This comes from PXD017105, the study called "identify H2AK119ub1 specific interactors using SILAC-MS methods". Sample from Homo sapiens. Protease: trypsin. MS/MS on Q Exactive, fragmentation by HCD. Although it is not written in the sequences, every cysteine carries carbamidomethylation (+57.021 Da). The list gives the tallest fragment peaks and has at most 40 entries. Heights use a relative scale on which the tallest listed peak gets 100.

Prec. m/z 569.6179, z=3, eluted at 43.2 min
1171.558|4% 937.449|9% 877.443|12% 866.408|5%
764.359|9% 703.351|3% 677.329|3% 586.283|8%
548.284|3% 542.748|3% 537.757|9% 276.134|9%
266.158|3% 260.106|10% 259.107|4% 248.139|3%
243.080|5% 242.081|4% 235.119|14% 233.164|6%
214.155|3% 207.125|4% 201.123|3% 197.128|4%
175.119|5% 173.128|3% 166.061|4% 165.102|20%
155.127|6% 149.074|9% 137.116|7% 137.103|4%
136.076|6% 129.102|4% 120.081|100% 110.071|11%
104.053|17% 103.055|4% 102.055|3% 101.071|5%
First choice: FQFLPHAYYQQEK[Label:13C(6)15N(2)]
Probability: 99%
Competing matches: none found
Chemical formula: C76[13C]6H111N17[15N]2O21 | Theoretical neutral mass: 1705.8344 Da | Precursor mass error: -1.5 ppm | Explained intensity: 61% | Backbone bonds with an ion: 7 of 12 | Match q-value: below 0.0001 | Source protein: DNA-directed RNA polymerase I subunit RPA1 (POLR1A, O95602) | Residues: 1319-1331 | Organism: Homo sapiens | Precursor neutral mass: 1705.832 Da | Order not fixed by the main ion series: F1-Q2, F3-L4, Y9-E12
Fragment annotation:
1171.558|4%(y9) 937.449|9%(y7) 877.443|12%(none) 866.408|5%(y6)
764.359|9%(none) 703.351|3%(y5) 677.329|3%(none) 586.283|8%(y9++)
548.284|3%(none) 542.748|3%(none) 537.757|9%(y8++) 276.134|9%(b2)
266.158|3%(y2-H2O) 260.106|10%(none) 259.107|4%(b2-NH3) 248.139|3%(a2)
243.080|5%(none) 242.081|4%(none) 235.119|14%(int PH) 233.164|6%(none)
214.155|3%(none) 207.125|4%(int PH-CO) 201.123|3%(none) 197.128|4%(none)
175.119|5%(none) 173.128|3%(none) 166.061|4%(none) 165.102|20%(none)
155.127|6%(y1) 149.074|9%(none) 137.116|7%(y1-H2O) 137.103|4%(none)
136.076|6%(imm. Y) 129.102|4%(none) 120.081|100%(imm. F) 110.071|11%(imm. H)
104.053|17%(none) 103.055|4%(none) 102.055|3%(imm. E) 101.071|5%(imm. Q)